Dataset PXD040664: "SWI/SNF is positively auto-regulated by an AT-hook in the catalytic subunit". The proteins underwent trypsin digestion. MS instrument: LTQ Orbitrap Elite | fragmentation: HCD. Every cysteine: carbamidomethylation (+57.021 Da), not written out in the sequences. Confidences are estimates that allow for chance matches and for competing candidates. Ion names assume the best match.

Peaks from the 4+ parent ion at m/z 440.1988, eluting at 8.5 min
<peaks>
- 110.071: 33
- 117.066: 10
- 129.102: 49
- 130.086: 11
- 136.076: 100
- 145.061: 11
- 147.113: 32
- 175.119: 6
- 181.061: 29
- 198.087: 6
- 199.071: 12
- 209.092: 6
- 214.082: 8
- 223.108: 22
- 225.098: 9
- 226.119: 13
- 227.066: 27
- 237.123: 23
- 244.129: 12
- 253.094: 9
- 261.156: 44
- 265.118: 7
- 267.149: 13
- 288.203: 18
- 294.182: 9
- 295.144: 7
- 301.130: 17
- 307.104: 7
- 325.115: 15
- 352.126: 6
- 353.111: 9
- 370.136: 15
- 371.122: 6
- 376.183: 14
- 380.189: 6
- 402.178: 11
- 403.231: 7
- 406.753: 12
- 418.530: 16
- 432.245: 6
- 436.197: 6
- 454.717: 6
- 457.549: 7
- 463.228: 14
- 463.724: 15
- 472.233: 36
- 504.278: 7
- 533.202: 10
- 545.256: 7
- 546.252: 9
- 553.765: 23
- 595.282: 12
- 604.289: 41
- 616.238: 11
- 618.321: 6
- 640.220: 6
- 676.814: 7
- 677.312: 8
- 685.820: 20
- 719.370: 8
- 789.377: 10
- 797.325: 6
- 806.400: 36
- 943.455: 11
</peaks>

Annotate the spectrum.
136.076: Y immonium, 129.102: y_1-H2O, 261.156: y_2, 604.289: y_10++, 806.400: y_7, 472.233: y_8++, 110.071: H immonium, 147.113: y_1, 227.066: b_2-NH3, 553.765: y_9++, 237.123: int YT-CO, 685.820: y_11++, 301.130: int YH, 463.724: y_8-NH3++, 370.136: b_4-H2O, 463.228: y_8-H2O++, 376.183: y_3, 595.282: y_10-H2O++, 244.129: y_2-NH3, 130.086: y_1-NH3, 402.178: int TYH, 943.455: y_8, 145.061: int GS, 533.202: b_5-H2O, 789.377: y_7-NH3, 117.066: int GS-CO, 225.098: int HS, 677.312: y_11-NH3++, 719.370: y_6, 676.814: y_11-H2O++, 457.549: y_11+++, 504.278: y_4, 545.256: y_9-NH3++, 265.118: int YT, 371.122: b_4-NH3, 618.321: y_5

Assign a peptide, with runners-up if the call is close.
QDGSYTYHSTNKDNK
Conf.: firm
Also possible: -

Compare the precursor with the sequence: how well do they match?
The calculated value is m/z 440.1986, and the resulting error is +0.5 ppm.

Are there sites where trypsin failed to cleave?
The count is 1, after K12.